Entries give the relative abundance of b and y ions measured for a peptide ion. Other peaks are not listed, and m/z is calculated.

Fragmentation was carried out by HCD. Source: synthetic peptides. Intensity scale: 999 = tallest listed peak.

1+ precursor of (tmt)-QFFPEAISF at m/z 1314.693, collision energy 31
    358.229;350 "b1"
    505.297;679 "b2"
    652.366;999 "b3"
    663.335;70 "y6"
    749.418;30 "b4"
    810.403;40 "y7"
    878.461;380 "b5"
    949.498;519 "b6"
    1062.582;290 "b7"
    1149.614;110 "b8"

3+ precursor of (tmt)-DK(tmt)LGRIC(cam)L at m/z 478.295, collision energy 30
    132.102;312 "y1"
    292.133;645 "y2"
    345.197;479 "b1"
    351.731;354 "b2²⁺"
    405.217;62 "y3"
    408.273;500 "b3²⁺"
    436.784;208 "b4²⁺"
    514.834;104 "b5²⁺"
    544.844;999 "y7²⁺"
    571.377;187 "b6²⁺"
    618.339;83 "y5"
    731.423;83 "y6"

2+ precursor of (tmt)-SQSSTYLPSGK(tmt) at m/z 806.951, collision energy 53
    317.202;999 "b1"
    376.276;160 "y1"
    433.297;170 "y2"
    445.261;569 "b2"
    520.329;190 "y3"
    532.293;519 "b3"
    617.382;270 "y4"
    619.325;649 "b4"
    720.373;350 "b5"
    883.436;60 "b6"

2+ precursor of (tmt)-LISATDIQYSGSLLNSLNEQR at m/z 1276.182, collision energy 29
    303.178;200 "y2"
    343.254;400 "b1"
    456.338;599 "b2"
    543.370;200 "b3"
    614.407;200 "b4"
    715.455;200 "b5"
    830.482;999 "b6"
    860.422;200 "y7"
    943.566;400 "b7"
    1071.625;400 "b8"
    1230.644;200 "y11"
    1234.688;400 "b9"
    1317.676;400 "y12"
    1480.739;400 "y13"
    1608.798;200 "y14"
    1721.882;400 "y15"

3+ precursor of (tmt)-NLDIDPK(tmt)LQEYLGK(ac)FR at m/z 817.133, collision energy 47
    175.119;380 "y1"
    322.187;90 "y2"
    344.213;819 "b1"
    457.297;190 "b2"
    492.293;40 "y3"
    549.314;120 "y4"
    572.324;999 "b3"
    627.877;80 "b7²⁺"
    662.398;90 "y5"
    684.419;30 "b8²⁺"
    685.408;110 "b4"
    748.448;20 "b9²⁺"
    776.956;20 "y10²⁺"
    800.435;500 "b5"
    812.969;30 "b10²⁺"
    825.462;310 "y6"
    954.504;60 "y7"
    1082.563;60 "y8"
    1195.647;60 "y9"

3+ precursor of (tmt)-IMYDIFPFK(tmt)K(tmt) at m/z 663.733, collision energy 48
    343.254;470 "b1"
    376.276;240 "y1"
    474.295;320 "b2"
    489.331;70 "y4²⁺"
    562.865;20 "y5²⁺"
    637.358;110 "b3"
    733.534;50 "y2"
    752.385;999 "b4"
    865.469;100 "b5"
    880.602;40 "y3"
    977.655;110 "y4"
    1012.538;30 "b6"
    1124.723;30 "y5"

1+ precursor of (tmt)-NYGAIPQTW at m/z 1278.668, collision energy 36
    205.097;20 "y1"
    306.145;20 "y2"
    344.213;170 "b1"
    507.276;120 "b2"
    531.256;30 "y4"
    564.298;579 "b3"
    635.335;999 "b4"
    748.419;180 "b5"
    973.530;10 "b7"

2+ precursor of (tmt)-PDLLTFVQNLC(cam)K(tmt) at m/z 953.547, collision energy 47
    327.223;10 "b1"
    376.276;120 "y1"
    442.250;999 "b2"
    536.306;100 "y2"
    555.334;240 "b3"
    649.390;30 "y3"
    668.418;140 "b4"
    763.433;20 "y4"
    769.466;90 "b5"
    891.492;10 "y5"
    916.534;40 "b6"
    1015.603;20 "b7"

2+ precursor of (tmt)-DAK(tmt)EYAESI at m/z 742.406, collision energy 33
    132.102;20 "y1"
    219.134;60 "y2"
    345.197;170 "b1"
    416.234;30 "b2"
    451.771;220 "b4²⁺"
    533.303;290 "b5²⁺"
    568.821;390 "b6²⁺"
    633.343;999 "b7²⁺"
    676.859;490 "b8²⁺"
    773.492;10 "b3"
    902.535;30 "b4"
    1065.598;30 "b5"
    1068.578;20 "y7"
    1136.635;30 "b6"
    1139.615;80 "y8"
    1265.678;20 "b7"

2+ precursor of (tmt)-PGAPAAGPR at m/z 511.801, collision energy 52
    175.119;999 "y1"
    272.172;150 "y2"
    329.193;130 "y3"
    384.244;280 "b2"
    400.230;120 "y4"
    455.282;609 "b3"
    552.334;70 "b4"
    568.320;150 "y6"
    623.371;260 "b5"
    696.379;60 "y8"

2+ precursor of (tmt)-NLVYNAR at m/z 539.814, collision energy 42
    175.119;909 "y1"
    246.156;999 "y2"
    344.213;669 "b1"
    360.199;70 "y3"
    457.297;949 "b2"
    523.262;120 "y4"
    556.366;739 "b3"
    622.331;100 "y5"
    719.429;200 "b4"
    735.415;90 "y6"
    833.472;110 "b5"

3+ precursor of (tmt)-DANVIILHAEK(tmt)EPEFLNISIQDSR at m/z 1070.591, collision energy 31
    175.119;70 "y1"
    262.151;949 "y2"
    345.197;170 "b1"
    377.178;40 "y3"
    416.234;90 "b2"
    505.237;60 "y4"
    530.277;130 "b3"
    553.332;40 "b8²⁺"
    588.851;90 "b9²⁺"
    618.321;40 "y5"
    629.346;260 "b4"
    653.372;50 "b10²⁺"
    705.353;140 "y6"
    742.430;300 "b5"
    832.001;320 "b11²⁺"
    855.514;330 "b6"
    896.522;999 "b12²⁺"
    932.480;120 "y8"
    945.048;30 "b13²⁺"
    953.018;220 "y14²⁺"
    968.598;320 "b7"
    1009.570;170 "b14²⁺"
    1017.539;220 "y15²⁺"
    1045.564;90 "y9"
    1053.057;280 "y16²⁺"
    1083.104;110 "b15²⁺"
    1105.657;130 "b8"
    1121.587;270 "y17²⁺"
    1139.646;120 "b16²⁺"
    1176.694;90 "b9"
    1178.129;210 "y18²⁺"
    1192.632;110 "y10"
    1196.667;130 "b17²⁺"
    1234.671;120 "y19²⁺"
    1253.209;120 "b18²⁺"
    1291.213;150 "y20²⁺"
    1296.725;50 "b19²⁺"
    1305.736;110 "b10"
    1340.747;40 "y21²⁺"
    1353.268;20 "b20²⁺"
    1397.769;40 "y22²⁺"
    1418.727;480 "y12"
    1433.287;70 "y23²⁺"
    1474.810;290 "b22²⁺"
    1518.326;50 "b23²⁺"
    1547.770;120 "y13"

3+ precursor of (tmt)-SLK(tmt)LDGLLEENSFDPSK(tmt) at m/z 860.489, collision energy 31
    280.684;40 "y3²⁺"
    317.202;10 "b1"
    376.276;90 "y1"
    450.818;40 "b4²⁺"
    463.308;30 "y2"
    508.331;659 "b5²⁺"
    536.842;10 "b6²⁺"
    560.361;999 "y3"
    593.384;200 "b7²⁺"
    649.926;230 "b8²⁺"
    675.387;170 "y4"
    714.447;310 "b9²⁺"
    778.969;330 "b10²⁺"
    787.544;10 "b3"
    822.456;130 "y5"
    835.990;290 "b11²⁺"
    879.506;310 "b12²⁺"
    909.488;110 "y6"
    953.040;110 "b13²⁺"
    1010.554;979 "b14²⁺"
    1015.655;60 "b5"
    1023.531;110 "y7"
    1152.573;70 "y8"
    1185.761;40 "b7"
    1281.616;60 "y9"
    1298.845;40 "b8"
    1394.700;40 "y10"
    1556.930;10 "b10"
    1564.806;100 "y12"

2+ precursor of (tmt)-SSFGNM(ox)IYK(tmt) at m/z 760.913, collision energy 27
    317.202;639 "b1"
    376.276;999 "y1"
    404.234;579 "b2"
    539.339;879 "y2"
    551.303;500 "b3"
    608.324;230 "b4"
    652.423;410 "y3"
    722.367;420 "b5"
    799.459;130 "y4"
    869.402;220 "b6"
    913.501;70 "y5"
    970.523;240 "y6"
    982.487;220 "b7"
    1117.591;160 "y7"
    1145.550;240 "b8"
    1204.623;200 "y8"